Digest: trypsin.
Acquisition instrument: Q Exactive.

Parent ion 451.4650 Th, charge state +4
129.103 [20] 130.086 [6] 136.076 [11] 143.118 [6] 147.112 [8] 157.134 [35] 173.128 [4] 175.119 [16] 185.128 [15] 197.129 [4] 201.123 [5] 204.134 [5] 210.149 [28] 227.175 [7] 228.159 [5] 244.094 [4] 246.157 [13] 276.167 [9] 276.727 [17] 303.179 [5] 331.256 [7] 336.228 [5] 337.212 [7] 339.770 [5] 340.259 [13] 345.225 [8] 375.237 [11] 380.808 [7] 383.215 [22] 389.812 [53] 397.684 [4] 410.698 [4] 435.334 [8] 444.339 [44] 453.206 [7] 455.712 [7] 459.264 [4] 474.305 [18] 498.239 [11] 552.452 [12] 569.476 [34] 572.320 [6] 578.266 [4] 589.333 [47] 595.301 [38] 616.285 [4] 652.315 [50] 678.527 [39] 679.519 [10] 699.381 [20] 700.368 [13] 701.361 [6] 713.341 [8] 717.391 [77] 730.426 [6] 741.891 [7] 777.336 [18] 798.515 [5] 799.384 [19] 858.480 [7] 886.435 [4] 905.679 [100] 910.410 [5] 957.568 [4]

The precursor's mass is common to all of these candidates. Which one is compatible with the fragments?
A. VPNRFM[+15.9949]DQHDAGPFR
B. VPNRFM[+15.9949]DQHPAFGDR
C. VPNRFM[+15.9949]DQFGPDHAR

C. How many b and y ions does each candidate match? 4 for A, 4 for B and 8 for C.

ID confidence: 99%
Fragment matches:
175.119: y1
197.129: b2
246.157: y2
383.215: y3
455.712: y8-NH3 2+
498.239: y4
578.266: y5-NH3
595.301: y5
652.315: y6
799.384: y7
910.410: y8-NH3